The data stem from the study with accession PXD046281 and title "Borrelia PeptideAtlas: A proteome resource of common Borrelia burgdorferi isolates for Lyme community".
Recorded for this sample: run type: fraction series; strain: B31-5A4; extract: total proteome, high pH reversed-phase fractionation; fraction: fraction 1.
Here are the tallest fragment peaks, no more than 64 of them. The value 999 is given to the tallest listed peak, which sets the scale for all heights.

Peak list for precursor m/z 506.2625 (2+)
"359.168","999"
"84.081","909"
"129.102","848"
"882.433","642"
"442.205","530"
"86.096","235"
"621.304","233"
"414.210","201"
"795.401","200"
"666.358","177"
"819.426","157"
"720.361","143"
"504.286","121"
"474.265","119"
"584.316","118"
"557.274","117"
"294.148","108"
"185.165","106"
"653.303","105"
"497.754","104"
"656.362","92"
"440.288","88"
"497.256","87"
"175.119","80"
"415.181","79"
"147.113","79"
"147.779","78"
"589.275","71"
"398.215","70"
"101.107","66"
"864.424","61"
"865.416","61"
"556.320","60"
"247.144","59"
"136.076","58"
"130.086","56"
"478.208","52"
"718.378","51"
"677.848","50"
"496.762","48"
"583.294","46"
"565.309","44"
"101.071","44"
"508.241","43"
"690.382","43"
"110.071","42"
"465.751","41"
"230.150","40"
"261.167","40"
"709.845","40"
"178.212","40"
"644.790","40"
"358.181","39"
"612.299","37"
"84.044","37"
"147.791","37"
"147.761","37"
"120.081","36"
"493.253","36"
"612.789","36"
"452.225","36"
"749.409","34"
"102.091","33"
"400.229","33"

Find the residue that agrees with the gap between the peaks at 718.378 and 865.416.
It works out to 147.038, which fits methionine (M) with oxidation (residue mass 147.035).

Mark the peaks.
{"imm E-18": 84.044, "imm K-17": 84.081, "imm L/I": 86.096, "a1": 101.107, "y1-18": 129.102, "y1-17": 130.086, "imm Y": 136.076, "y1": 147.113, "y2-64": 230.150, "y2": 294.148, "int PIM(+15.99)": 358.181, "y4-64": 440.288, "precursor-64^2": 474.265, "precursor-18^2": 497.256, "precursor-17^2": 497.754, "y4": 504.286, "b4": 508.241, "y6-64": 656.362, "a6": 690.382, "b6": 718.378, "y6": 720.361, "y7-64": 819.426, "b7": 865.416}

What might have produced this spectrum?
KYSEPIM(+15.99)K (0.99)